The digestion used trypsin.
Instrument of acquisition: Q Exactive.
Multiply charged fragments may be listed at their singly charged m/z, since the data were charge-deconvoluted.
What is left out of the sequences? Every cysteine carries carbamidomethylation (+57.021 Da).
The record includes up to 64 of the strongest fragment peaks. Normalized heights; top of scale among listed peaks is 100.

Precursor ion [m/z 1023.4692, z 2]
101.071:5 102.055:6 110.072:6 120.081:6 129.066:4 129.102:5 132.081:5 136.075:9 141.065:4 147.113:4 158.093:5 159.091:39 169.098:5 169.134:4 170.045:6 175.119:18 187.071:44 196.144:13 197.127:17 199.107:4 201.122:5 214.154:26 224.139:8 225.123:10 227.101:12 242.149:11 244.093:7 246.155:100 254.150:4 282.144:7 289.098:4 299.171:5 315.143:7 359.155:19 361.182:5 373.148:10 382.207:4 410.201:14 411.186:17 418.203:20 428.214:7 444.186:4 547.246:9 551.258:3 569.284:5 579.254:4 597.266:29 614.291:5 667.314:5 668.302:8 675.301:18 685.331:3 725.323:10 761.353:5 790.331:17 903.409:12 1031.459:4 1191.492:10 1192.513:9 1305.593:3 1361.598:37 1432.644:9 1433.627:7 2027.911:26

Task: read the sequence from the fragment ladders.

The precursor ion (m/z 1023.4692, charge 2+) has a neutral mass of 2044.924 Da.

y series (read from the C-terminus; start 19.018, water plus a proton):
y1 175.119: +156.101 = R
y2 246.155: +71.036 = A
y3 361.182: +115.027 = a gap consistent with D
y4 418.203: +57.021 = G
y5 547.246: +129.043 = E
y6 675.301: +128.055 = Q
y7 790.331: +115.030 = D
y8 903.409: +113.078 = L/I
y10 1191.492: +288.083 = a gap that may be C(+57.02) + Q (this step gives no order)
y12 1361.598: +170.106 = a gap that may be A + V, or G + L/I (this step gives no order)
y13 1432.644: +71.046 = A
From the end of the y ladder to the whole peptide (MH+): 613.29 = residues left unassigned

Series: b; read from: N-terminus; start: a proton (1.007):
b2 242.149: +241.142 = a gap that may be L/I + Q (this step gives no order)
b3 299.171: +57.022 = G
b4 428.214: +129.043 = E
b5 614.291: +186.077 = W
b6 685.331: +71.040 = A

What the steps support is (241.142 Da)GEWA(170.106 Da)(288.083 Da)LDQEG(115.027 Da)AR; they leave the rest open. L stands for leucine or isoleucine, which have the same mass.

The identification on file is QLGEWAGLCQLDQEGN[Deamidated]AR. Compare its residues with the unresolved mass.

241.142: QL, 241.143 by calculation
170.106: GL, 170.106 by calculation
288.083: C[Carbamidomethyl]Q, 288.089 by calculation
115.027: N[Deamidated], 115.027 by calculation
The peptide's calculated mass is 2044.927 Da.

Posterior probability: 99%
Ion assignments: y_1 at 175.119, y_2 at 246.155, y_3 at 361.182, y_4 at 418.203, y_5 at 547.246, y_6 at 675.301, y_7 at 790.331, y_8 at 903.409, y_10 at 1191.492, y_12 at 1361.598, y_13 at 1432.644, b_2 at 242.149, b_3 at 299.171, b_4 at 428.214, b_5 at 614.291, b_6 at 685.331, y_1-17 at 158.093, b_2-18 at 224.139, b_2-17 at 225.123, b_3-17 at 282.144, b_4-18 at 410.201, b_4-17 at 411.186, b_5-17 at 597.266, b_6-18 at 667.314, b_6-17 at 668.302, b_7-17 at 725.323, a_1 at 101.071, a_2 at 214.154, int. AG at 129.066, int. GE at 187.071, int. DQ at 244.093, int. CQ at 289.098, int. WAG at 315.143, int. GEW at 373.148, int. GEWA at 444.186, Imm-E at 102.055, Imm-W at 159.091